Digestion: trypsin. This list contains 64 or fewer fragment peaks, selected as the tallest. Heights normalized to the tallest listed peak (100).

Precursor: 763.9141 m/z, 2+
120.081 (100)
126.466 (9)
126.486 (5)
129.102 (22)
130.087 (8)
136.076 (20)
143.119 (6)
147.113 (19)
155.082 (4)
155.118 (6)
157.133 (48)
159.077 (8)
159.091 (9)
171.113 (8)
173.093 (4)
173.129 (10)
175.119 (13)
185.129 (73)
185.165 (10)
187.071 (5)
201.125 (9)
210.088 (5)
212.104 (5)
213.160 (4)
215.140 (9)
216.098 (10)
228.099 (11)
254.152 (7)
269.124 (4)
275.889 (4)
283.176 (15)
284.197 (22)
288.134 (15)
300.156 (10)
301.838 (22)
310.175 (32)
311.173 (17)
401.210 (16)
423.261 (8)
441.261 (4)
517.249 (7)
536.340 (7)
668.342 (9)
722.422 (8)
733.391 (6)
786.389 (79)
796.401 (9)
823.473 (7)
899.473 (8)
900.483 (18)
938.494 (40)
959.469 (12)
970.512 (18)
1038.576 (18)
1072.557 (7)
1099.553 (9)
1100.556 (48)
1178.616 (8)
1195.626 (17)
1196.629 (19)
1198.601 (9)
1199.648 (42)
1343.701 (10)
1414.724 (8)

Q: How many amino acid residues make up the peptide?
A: Length: 13 residues.

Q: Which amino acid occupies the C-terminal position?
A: K, lysine.

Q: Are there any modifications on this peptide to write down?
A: None.

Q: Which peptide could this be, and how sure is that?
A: LAFGTVDTWLIYK
Assignment confidence: 99%
Not ruled out: none in contention

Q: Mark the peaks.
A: 147.113 y1, 310.175 y2, 423.261 y3, 536.340 y4, 722.422 y5, 823.473 y6, 938.494 y7, 1195.626 y10, 185.129 b2, 129.102 y1-H2O, 130.087 y1-NH3, 1178.616 y10-NH3, 1199.648 b11-H2O, 157.133 a2, 159.077 int(GT), 173.129 int(TV-CO), 201.125 int(TV), 288.134 int(TW), 120.081 immonium F, 136.076 immonium Y, 159.091 immonium W, 1196.629 y10 isotope

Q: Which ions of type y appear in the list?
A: y1, y2, y3, y4, y5, y6, y7 and y10.

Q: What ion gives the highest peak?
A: The ion at m/z 120.081 is immonium F, corresponding to the immonium ion of phenylalanine.

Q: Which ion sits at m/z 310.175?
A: m/z 310.175 = y2; the last 2 residues (YK), charge 1+.